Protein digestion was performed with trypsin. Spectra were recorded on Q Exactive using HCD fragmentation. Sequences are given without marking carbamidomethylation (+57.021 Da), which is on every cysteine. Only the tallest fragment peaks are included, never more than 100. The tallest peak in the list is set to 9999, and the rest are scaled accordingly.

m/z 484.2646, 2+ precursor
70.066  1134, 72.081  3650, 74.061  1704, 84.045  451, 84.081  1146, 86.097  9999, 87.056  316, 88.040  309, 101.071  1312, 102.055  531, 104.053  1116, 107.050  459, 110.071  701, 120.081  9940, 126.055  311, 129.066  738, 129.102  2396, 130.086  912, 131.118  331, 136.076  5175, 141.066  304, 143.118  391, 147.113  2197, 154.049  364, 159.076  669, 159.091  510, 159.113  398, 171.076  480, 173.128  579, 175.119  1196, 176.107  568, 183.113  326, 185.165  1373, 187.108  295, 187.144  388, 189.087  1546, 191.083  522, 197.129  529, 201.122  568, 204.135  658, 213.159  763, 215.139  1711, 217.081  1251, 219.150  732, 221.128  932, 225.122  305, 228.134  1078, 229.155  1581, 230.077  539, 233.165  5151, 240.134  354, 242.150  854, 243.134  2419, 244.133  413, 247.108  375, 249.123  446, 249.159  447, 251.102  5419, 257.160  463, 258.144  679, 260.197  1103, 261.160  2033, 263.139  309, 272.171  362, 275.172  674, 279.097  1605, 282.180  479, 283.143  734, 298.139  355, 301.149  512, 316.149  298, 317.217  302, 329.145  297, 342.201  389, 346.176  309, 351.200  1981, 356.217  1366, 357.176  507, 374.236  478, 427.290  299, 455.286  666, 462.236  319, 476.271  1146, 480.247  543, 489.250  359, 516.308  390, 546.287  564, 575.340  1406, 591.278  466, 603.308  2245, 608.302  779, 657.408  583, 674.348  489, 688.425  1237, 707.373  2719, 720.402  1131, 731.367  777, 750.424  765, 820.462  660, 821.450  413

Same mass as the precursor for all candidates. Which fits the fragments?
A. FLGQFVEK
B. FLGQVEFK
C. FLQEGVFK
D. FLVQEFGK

Candidate D: FLVQEFGK. Totals of matched b and y ions: 4 for A, 5 for B, 5 for C and 8 for D.

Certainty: 0.99
Fragment matches: {"imm V": 72.081, "imm E-H2O": 84.045, "imm K-NH3": 84.081, "imm L/I": 86.097, "imm Q": 101.071, "imm E": 102.055, "imm F": 120.081, "y1-H2O": 129.102, "y1-NH3": 130.086, "y1": 147.113, "y2-NH3": 187.108, "y2": 204.135, "a2": 233.165, "b2": 261.160, "y3": 351.200, "int. VQE": 357.176, "y4-H2O": 462.236, "y4": 480.247, "y5-NH3": 591.278, "y5": 608.302, "y6": 707.373, "y7": 820.462}